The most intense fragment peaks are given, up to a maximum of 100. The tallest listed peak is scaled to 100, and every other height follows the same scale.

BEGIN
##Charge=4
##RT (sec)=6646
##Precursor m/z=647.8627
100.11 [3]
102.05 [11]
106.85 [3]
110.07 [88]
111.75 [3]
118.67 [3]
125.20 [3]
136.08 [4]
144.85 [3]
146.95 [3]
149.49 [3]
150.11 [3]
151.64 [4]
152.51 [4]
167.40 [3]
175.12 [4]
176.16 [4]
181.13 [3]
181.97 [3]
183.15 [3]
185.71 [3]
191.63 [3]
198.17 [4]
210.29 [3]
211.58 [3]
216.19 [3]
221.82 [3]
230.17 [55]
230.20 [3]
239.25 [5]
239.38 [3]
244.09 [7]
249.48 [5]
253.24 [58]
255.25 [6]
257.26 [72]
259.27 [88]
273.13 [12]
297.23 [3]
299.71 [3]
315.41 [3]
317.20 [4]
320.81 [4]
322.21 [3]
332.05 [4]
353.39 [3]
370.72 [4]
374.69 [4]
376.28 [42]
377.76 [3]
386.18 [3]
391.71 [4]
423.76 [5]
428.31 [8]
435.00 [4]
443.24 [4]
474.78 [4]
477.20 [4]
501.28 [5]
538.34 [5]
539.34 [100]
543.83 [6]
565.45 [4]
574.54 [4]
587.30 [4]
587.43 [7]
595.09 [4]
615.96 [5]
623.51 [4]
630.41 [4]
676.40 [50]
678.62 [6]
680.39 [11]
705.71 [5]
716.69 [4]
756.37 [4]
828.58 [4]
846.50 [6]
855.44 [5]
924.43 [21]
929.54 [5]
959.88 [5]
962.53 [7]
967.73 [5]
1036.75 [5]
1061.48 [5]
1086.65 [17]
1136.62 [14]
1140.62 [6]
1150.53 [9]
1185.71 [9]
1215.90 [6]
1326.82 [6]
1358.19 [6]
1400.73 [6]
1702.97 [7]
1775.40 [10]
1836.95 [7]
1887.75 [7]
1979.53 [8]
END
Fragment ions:
mz,ion
376.28,y_1 +K[TMT6plex]
539.34,y_2 +Y
676.40,y_3 +H
846.50,y_5 +GL
423.76,y_5^2
587.43,b_1 +[TMT6plex]-K[TMT6plex]
828.58,b_3 +LQ
1086.65,b_5 +EE
543.83,b_5^2
1185.71,b_6 +V
244.09,internal ADG
102.05,E immonium
110.07,H immonium
136.08,Y immonium
230.17,whole tag
Interpretation: [TMT6plex]-K[TMT6plex]LQEEVQNEADGLHYK[TMT6plex]
Probability: 99%
Modifications: a TMT 6/10/11-plex tag on the N-terminus, a TMT 6/10/11-plex tag on K1 and a TMT 6/10/11-plex tag on K16 | Calculated mass: 2587.4215 Da | Share of listed intensity explained: 40% | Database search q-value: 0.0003

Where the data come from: The sample derives from Mytilus galloprovincialis. Experimental condition: run type: fraction series; material: gills; mixed conditions: control, solvent control (acetone) and TDCPP 10 µg/L at 7 and 28 days; extract: high pH reversed-phase peptide fraction; fraction: fraction 4. Enzymatic digestion was performed using trypsin. Instrument: LTQ Orbitrap Elite.